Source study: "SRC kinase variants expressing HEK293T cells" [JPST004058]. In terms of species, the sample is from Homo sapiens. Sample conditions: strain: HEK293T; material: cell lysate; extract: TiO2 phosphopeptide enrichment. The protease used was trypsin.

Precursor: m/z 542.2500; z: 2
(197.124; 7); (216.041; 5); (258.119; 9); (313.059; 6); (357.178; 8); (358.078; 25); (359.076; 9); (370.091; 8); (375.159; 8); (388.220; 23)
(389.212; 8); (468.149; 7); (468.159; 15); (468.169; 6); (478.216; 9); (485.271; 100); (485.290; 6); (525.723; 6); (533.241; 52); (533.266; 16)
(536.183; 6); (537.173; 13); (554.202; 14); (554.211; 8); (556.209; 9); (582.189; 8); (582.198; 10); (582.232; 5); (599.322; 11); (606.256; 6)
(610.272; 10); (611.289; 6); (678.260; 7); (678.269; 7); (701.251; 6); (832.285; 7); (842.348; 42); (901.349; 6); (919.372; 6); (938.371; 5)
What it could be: {"QIY(ph)NPPSGK": "almost certain, 99%"}
Modified residues: phosphorylation on Y3
Theoretical neutral mass: 1082.4798 Da
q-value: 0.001
Taxon: Homo sapiens
Precursor neutral mass: 1082.485 Da
Peak labels: immonium Y(ph) at 216.041 | int Y(ph)N at 358.078 | y4 at 388.220 | b3-NH3 at 468.149 | y8++ at 478.216 | y5 at 485.271 | parent-H2O++ at 533.241 | b4-NH3 at 582.198 | y6 at 599.322 | b5-H2O at 678.269 | y7 at 842.348 | b8-H2O at 919.372